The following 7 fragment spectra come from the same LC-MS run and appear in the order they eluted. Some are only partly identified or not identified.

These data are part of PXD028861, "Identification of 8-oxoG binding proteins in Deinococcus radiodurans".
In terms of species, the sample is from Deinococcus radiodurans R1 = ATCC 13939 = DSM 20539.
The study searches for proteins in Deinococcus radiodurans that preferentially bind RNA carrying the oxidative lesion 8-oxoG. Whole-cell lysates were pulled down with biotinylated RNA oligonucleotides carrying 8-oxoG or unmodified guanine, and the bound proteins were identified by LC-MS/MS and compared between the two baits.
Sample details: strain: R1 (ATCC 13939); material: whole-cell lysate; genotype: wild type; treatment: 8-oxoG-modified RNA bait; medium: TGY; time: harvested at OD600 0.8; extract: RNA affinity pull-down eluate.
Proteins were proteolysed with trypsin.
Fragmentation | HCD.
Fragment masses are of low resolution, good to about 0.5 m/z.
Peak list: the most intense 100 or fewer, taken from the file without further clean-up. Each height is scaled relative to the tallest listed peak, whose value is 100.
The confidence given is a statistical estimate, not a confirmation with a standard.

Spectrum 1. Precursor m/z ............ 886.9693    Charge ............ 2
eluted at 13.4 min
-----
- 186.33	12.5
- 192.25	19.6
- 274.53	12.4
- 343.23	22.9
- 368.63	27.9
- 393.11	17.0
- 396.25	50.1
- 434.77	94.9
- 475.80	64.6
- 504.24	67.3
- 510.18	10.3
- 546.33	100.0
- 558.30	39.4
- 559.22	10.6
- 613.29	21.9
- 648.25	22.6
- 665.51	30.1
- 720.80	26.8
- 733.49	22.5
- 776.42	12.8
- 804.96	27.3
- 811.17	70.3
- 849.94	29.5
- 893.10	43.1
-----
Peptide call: no peptide assigned

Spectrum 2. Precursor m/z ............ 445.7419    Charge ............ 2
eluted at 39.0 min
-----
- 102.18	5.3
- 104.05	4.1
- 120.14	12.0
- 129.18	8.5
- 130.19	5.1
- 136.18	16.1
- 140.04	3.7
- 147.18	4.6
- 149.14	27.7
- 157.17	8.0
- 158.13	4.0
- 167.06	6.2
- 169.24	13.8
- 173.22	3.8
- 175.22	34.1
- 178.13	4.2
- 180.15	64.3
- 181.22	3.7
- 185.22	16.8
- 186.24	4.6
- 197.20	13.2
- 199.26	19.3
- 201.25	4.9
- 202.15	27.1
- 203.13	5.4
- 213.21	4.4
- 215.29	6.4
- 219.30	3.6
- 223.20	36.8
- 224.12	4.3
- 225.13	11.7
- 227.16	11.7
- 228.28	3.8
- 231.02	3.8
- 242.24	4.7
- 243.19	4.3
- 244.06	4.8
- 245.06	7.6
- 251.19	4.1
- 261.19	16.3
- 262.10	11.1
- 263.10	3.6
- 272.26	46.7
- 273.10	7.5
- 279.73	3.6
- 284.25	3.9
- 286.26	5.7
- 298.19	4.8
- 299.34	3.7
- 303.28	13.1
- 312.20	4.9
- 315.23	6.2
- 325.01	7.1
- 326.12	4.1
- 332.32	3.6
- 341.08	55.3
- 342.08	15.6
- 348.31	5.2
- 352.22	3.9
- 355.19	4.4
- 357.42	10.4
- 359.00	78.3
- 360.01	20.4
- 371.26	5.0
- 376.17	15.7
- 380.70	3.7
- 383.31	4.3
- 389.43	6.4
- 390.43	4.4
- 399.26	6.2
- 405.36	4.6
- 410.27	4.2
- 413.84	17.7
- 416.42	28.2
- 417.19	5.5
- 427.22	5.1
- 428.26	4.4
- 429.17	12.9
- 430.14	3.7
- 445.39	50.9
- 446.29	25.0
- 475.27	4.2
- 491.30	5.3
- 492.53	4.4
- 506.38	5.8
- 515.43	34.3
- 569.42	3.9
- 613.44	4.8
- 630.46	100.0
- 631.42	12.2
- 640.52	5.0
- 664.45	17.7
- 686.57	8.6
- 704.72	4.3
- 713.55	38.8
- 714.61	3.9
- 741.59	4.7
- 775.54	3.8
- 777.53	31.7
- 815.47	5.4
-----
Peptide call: LM(+15.99)DVLQR (95%)
Ions assigned: 157.17 y1-H2O, 175.22 y1, 261.19 b2, 286.26 y2-NH3, 303.28 y2, 348.31 a3, 376.17 b3, 416.42 y3, 475.27 b4, 515.43 y4, 613.44 y5-NH3, 630.46 y5, 631.42 y5 M+1, 777.53 y6

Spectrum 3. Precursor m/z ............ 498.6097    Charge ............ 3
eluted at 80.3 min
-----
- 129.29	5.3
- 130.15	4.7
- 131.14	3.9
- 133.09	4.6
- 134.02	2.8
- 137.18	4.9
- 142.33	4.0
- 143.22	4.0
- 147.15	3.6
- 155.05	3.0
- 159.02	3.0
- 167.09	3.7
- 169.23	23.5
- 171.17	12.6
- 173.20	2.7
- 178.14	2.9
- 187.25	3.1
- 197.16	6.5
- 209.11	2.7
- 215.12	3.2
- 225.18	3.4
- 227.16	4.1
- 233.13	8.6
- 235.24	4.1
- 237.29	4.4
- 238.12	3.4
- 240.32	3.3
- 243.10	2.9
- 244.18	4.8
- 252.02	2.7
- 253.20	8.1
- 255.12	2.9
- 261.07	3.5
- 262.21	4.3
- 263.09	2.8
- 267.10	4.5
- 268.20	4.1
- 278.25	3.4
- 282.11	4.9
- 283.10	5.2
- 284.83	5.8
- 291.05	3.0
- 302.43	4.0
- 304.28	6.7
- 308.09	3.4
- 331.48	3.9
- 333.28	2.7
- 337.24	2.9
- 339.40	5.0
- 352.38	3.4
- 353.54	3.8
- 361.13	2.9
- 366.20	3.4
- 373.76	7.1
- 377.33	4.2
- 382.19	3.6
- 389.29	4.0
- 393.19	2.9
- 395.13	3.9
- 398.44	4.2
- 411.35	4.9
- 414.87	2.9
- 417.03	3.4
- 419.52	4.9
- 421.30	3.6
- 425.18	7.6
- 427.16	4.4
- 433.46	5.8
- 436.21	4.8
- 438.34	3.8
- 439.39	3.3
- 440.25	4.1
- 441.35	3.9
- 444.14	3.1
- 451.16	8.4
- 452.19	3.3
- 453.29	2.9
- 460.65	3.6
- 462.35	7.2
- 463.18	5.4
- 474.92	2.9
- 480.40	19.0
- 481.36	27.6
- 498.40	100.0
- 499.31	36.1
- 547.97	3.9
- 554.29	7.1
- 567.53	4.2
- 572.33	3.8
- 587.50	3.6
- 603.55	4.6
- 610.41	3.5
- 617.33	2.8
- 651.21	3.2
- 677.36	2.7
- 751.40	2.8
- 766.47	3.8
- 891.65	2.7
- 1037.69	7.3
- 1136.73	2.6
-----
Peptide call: M(+15.99)LPVAAEVLLHER (60%) or none of these (40%)
Ions assigned: 233.13 a2, 261.07 b2, 304.28 y2, 554.29 y4, 766.47 y6, 1037.69 y9, 1136.73 y10

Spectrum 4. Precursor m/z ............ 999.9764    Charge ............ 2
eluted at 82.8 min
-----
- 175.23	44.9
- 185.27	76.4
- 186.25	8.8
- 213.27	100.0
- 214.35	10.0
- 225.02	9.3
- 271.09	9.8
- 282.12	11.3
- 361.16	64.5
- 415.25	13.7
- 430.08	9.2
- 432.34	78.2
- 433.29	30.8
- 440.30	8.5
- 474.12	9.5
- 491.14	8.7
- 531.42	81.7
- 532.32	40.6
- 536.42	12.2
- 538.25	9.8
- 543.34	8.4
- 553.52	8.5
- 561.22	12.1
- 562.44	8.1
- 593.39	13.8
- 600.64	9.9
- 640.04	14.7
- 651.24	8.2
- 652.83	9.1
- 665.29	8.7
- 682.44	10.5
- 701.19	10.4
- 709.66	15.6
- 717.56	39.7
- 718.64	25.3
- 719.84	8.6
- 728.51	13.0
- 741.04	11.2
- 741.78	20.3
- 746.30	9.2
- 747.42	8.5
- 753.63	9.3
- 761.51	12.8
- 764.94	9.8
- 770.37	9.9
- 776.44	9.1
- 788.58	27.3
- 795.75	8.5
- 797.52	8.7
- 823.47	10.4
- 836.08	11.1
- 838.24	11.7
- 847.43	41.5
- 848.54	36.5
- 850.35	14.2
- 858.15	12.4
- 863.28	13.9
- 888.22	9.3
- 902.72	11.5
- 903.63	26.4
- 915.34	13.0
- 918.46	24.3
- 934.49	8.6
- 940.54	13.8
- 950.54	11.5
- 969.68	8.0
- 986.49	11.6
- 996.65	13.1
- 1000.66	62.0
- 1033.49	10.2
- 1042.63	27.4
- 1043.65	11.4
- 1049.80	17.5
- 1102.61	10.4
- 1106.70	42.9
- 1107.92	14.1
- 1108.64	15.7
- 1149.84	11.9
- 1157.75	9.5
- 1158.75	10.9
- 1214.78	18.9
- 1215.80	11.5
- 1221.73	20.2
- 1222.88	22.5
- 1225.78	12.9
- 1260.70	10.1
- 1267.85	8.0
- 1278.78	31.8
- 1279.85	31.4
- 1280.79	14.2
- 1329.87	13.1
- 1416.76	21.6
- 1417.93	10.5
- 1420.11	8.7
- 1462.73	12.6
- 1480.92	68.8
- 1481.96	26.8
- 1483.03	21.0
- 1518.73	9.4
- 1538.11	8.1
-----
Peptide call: unknown

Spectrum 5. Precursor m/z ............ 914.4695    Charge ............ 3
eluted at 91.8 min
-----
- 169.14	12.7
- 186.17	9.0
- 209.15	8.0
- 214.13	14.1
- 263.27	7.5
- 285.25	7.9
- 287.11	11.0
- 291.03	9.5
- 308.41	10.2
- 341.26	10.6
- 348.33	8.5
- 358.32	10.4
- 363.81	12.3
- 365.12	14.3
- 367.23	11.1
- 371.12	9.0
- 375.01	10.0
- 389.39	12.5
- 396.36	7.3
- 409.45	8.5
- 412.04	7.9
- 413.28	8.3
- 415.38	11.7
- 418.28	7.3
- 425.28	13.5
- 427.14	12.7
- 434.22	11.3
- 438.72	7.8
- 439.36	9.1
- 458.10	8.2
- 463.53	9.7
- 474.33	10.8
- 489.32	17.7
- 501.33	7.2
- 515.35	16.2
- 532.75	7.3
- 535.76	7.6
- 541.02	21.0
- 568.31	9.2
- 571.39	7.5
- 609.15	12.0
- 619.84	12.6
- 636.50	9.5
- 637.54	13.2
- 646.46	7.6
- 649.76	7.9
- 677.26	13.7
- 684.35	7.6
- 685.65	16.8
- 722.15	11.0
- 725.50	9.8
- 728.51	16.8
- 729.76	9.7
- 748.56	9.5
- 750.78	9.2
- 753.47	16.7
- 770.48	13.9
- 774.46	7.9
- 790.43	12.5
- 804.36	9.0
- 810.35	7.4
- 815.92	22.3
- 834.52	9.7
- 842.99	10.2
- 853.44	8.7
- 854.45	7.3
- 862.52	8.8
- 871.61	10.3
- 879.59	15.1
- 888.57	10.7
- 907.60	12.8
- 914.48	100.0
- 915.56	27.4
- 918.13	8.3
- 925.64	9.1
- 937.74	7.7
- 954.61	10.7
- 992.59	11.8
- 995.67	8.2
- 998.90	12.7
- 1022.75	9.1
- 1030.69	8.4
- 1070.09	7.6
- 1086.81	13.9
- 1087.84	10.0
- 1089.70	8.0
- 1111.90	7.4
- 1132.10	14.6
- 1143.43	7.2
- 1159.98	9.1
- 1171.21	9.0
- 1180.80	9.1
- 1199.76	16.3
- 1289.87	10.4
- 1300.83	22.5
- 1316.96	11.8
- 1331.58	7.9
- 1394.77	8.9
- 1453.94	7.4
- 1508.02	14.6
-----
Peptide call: not identified

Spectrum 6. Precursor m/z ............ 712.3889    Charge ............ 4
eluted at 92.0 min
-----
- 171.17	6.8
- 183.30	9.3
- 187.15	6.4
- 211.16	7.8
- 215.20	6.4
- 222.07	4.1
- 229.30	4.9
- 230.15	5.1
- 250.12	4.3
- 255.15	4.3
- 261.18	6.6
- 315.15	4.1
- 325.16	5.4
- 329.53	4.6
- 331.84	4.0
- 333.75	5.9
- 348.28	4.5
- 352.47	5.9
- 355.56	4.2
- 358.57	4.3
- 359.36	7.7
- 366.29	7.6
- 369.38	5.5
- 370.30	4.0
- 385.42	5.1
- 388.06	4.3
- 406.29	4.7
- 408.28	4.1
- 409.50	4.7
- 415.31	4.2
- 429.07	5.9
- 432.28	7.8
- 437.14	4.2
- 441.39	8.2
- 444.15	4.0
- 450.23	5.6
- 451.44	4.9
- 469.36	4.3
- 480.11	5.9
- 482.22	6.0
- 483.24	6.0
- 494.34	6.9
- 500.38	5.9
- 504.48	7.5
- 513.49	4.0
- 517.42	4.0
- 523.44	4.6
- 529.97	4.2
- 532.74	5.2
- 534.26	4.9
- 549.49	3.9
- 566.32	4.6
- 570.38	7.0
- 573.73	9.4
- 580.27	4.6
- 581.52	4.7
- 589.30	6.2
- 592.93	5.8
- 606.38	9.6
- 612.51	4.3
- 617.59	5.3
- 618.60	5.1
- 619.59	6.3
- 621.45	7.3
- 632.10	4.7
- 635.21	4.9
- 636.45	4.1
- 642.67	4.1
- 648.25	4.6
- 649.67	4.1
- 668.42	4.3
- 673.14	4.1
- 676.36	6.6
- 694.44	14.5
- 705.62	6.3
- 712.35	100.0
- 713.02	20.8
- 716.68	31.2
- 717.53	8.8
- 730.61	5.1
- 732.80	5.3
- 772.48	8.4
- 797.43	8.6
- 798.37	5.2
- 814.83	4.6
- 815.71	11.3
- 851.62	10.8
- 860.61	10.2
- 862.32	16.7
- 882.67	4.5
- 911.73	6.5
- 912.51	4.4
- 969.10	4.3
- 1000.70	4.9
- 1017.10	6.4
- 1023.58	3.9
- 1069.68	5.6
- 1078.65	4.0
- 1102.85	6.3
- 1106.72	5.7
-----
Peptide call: EHVPPPGTPLVVAANHQSALDPFLIAR (65%) or none of these (35%)
Ions assigned: 329.53 b6^2+, 348.28 b3-H2O, 359.36 y3, 366.29 b3, 619.59 y5, 648.25 b13^2+, 716.68 y6, 717.53 y6 M+1, 815.71 b8, 862.32 y16^2+, 911.73 y17^2+, 1102.85 y10

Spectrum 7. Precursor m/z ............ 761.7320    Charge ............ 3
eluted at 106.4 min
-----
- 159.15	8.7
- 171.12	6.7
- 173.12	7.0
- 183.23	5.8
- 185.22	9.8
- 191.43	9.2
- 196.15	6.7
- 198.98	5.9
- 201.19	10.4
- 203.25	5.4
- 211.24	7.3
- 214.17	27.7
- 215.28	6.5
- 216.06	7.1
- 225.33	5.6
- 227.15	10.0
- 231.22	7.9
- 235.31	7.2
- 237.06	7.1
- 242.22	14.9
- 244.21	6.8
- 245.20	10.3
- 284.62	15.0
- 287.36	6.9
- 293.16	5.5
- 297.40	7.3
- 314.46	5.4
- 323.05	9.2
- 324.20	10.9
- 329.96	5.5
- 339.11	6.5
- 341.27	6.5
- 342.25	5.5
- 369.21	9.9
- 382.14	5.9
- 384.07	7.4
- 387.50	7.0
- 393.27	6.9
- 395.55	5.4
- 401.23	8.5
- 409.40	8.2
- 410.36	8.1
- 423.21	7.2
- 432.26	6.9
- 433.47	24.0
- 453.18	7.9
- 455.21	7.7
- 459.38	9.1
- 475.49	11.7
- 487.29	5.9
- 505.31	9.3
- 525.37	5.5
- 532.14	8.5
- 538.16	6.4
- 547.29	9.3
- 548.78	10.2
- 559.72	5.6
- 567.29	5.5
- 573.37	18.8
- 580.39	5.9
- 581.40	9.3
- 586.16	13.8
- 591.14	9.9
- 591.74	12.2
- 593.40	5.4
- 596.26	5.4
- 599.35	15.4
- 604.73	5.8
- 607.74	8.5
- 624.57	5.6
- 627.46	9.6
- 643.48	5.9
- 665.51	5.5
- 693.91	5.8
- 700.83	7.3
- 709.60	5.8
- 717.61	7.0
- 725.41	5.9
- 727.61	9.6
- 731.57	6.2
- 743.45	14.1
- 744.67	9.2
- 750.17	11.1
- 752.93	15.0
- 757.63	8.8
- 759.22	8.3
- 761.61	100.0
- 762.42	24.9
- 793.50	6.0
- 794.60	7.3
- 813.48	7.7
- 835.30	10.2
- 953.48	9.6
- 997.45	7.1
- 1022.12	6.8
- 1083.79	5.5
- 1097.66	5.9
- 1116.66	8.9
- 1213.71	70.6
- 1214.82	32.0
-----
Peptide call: not identified